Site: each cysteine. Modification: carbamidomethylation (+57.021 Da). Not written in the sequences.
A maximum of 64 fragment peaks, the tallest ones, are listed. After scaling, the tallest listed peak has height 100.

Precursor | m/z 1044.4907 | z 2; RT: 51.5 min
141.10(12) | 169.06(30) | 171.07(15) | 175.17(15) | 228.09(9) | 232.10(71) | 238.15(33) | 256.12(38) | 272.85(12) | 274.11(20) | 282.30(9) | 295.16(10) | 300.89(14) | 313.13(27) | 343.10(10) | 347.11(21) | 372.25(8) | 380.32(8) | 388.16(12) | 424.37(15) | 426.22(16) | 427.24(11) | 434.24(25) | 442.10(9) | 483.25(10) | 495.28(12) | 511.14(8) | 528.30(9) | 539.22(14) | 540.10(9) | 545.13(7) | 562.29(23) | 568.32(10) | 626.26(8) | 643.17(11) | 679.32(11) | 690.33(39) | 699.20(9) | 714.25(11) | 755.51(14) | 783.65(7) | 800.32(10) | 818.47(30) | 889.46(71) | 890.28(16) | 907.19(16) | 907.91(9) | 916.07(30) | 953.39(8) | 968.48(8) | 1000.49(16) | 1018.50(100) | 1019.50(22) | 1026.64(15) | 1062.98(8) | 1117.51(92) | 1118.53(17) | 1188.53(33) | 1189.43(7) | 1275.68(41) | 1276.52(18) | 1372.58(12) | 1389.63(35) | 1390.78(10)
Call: IGSPASWNSAVEAQQQSDGR (prob. 0.99)
Share of listed intensity explained: 63% | Species: Mycolicibacterium smegmatis | Precursor neutral mass: 2086.967 Da | Order taken from the database: I1-G2, P4-A5, S6-W7
Annotated peaks:
m/z 171.07: b2
m/z 175.17: y1
m/z 232.10: y2
m/z 347.11: y3
m/z 426.22: b5
m/z 434.24: y4
m/z 495.28: b6-H2O
m/z 545.13: y5-NH3
m/z 562.29: y5
m/z 690.33: y6
m/z 800.32: y7-H2O
m/z 818.47: y7
m/z 889.46: y8
m/z 890.28: y8 iso1
m/z 916.07: y17(2+)
m/z 953.39: b10-H2O
m/z 1000.49: y9-H2O
m/z 1018.50: y9
m/z 1019.50: y9 iso1
m/z 1117.51: y10
m/z 1118.53: y10 iso1
m/z 1188.53: y11
m/z 1189.43: y11 iso1
m/z 1275.68: y12
m/z 1276.52: y12 iso1
m/z 1372.58: y13-NH3
m/z 1389.63: y13
m/z 1390.78: y13 iso1

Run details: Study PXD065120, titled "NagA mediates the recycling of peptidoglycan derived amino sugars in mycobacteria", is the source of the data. Sampled organism(s): Mycolicibacterium smegmatis. Conditions of this sample: material: whole cells; medium: Middlebrook 7H9; time: mid-exponential phase (OD600 0.8); genotype: wild type. Proteins were cut into peptides with trypsin. Data acquired on Orbitrap Fusion. Fragment m/z values are accurate only to about 0.5.